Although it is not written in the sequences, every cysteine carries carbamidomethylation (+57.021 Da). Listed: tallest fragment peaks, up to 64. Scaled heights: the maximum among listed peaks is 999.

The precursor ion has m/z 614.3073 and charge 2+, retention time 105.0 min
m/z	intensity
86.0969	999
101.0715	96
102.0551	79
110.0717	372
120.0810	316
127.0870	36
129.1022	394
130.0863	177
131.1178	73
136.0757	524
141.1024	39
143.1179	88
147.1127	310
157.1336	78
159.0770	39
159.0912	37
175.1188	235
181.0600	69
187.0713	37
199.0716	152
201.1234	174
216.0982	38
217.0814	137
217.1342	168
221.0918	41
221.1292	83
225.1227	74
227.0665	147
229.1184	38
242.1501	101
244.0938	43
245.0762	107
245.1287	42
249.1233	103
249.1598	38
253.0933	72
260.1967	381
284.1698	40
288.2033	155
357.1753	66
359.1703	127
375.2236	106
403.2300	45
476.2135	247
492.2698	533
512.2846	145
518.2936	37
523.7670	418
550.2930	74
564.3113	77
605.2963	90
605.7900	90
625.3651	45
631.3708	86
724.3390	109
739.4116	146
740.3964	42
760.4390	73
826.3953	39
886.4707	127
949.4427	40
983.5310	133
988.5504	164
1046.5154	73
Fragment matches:
- immonium L/I, 86.0969
- a1, 102.0551
- immonium H, 110.0717
- immonium F, 120.0810
- y1-H2O, 129.1022
- y1-NH3, 130.0863
- y1, 147.1127
- internal DL-CO, 201.1234
- a2, 217.0814
- internal PF-CO, 217.1342
- b2-H2O, 227.0665
- internal DL, 229.1184
- b2, 245.0762
- internal PF, 245.1287
- internal HD, 253.0933
- y2, 260.1967
- internal PFN, 359.1703
- y3, 375.2236
- y8^2, 492.2698
- y4, 512.2846
- prec-H2O^2, 605.2963
- prec-NH3^2, 605.7900
- y5, 625.3651
- internal PFNIHD, 724.3390
- y6, 739.4116
- y7, 886.4707
- y8, 983.5310
What it could be: {"EDPFNIHDLK": 0.99}
PTMs: none
Chemical formula: C55H82N14O18
Theoretical neutral mass: 1226.5932 Da
Precursor mass error: +5.6 ppm
Protein: ATP-dependent 6-phosphofructokinase, liver type (PFKL, P17858)
Residues: 596-605
Taxon: Homo sapiens
Neutral mass: 1226.600 Da

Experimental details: The material is from Homo sapiens. Recorded for this sample: material: peripheral blood mononuclear cell nuclear extract; treatment: none (nuclear proteome); extract: nuclear extract, FASP digest; method: label-free, SAX fractionation; fraction: SAX pH 6. Spectra were acquired by HCD fragmentation.